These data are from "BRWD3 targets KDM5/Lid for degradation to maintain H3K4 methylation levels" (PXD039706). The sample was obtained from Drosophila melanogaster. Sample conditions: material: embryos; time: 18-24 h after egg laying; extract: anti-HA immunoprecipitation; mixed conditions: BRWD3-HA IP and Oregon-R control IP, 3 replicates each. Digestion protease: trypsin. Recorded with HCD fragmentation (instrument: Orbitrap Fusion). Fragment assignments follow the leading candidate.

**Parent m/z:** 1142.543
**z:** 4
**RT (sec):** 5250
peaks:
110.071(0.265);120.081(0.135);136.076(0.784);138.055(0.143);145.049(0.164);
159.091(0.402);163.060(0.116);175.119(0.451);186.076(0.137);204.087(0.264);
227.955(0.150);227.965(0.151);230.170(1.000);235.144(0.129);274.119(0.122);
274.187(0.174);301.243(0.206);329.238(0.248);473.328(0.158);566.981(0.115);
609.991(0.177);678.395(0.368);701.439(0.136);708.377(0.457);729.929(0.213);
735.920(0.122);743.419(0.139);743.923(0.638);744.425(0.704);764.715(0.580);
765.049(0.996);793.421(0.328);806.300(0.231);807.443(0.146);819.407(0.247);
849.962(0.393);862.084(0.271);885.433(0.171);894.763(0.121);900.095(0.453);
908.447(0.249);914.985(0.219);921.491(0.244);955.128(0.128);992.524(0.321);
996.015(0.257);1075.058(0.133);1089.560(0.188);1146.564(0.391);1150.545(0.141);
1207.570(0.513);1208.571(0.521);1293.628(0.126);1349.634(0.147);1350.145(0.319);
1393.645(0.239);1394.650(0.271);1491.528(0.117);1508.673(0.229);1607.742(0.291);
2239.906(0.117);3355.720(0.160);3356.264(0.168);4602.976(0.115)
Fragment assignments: 110.07 = imm(H), 136.08 = imm(Y), 159.09 = imm(W), 175.12 = y1, 230.17 = tag ion, 274.19 = y2, 301.24 = a1, 329.24 = b1, 566.98 = b11(3+), 609.99 = b12(3+), 678.40 = y5, 708.38 = b4, 743.92 = b9(2+), 744.43 = b9(2+) M+1, 764.72 = b15(3+), 765.05 = b15(3+) M+1, 793.42 = y6, 806.30 = PDEYWD internal, 807.44 = b5, 849.96 = b11(2+), 862.08 = b17(3+), 900.10 = b18(3+), 908.45 = y7, 921.49 = b6, 992.52 = b7, 996.02 = b13(2+), 1146.56 = b15(2+), 1150.55 = y9, 1207.57 = y10, 1208.57 = y10 M+1, 1349.63 = b18(2+), 1350.15 = b18(2+) M+1, 1393.65 = y11, 1394.65 = y11 M+1, 1508.67 = y12, 1607.74 = y13
Best match: [TMT6plex]-VYTDVNAHK[TMT6plex]PDEYWDYENYVVDWGNQDDYQLVR, high
Theoretical neutral mass: 4566.1446 Da
Bonds covered: 22 of 32
Source protein: Casein kinase II subunit alpha (CkIIalpha, P08181)
Neutral mass: 4566.143 Da
Residues whose order the peaks leave open: Y2-D4, H8-K9, P10-D11, W14-D15, Y16-E17, Y19-V20, N25-Q26, Y29-L31